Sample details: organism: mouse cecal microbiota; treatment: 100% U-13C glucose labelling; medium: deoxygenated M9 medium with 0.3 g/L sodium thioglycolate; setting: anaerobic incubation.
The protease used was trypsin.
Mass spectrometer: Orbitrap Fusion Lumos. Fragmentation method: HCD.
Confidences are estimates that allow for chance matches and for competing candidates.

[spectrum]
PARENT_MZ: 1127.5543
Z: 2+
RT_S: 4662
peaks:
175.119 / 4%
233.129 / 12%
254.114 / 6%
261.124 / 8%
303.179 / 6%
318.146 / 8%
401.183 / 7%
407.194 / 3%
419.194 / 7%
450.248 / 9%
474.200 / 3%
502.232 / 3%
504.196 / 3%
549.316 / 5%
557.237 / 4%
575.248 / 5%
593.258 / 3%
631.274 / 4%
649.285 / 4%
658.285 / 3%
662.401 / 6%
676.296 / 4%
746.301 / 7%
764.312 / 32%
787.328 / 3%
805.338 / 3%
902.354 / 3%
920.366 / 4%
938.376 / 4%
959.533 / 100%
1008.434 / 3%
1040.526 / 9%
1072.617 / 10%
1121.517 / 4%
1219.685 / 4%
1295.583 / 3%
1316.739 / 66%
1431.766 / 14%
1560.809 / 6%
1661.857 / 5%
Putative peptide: SSPYGTTEDPFIPAELVFGAR, probability 99%
Calculated monoisotopic mass: 2253.0954 Da; Neutral mass: 2253.094 Da
Peak assignments: 175.12 = y1 | 303.18 = y3 | 450.25 = y4 | 549.32 = y5 | 662.40 = y6 | 959.53 = y9 | 1072.62 = y10 | 1219.69 = y11 | 1316.74 = y12 | 1431.77 = y13 | 1560.81 = y14 | 1661.86 = y15 | 1040.53 = y19²⁺ | 593.26 = b6 | 938.38 = b9 | 1295.58 = b12 | 254.11 = b3-H2O | 474.20 = b5-H2O | 575.25 = b6-H2O | 676.30 = b7-H2O | 805.34 = b8-H2O | 920.37 = b9-H2O | 233.13 = int(PY-CO) | 261.12 = int(PY) | 318.15 = int(PYG) | 419.19 = int(PYGT) | 649.29 = int(PYGTTE)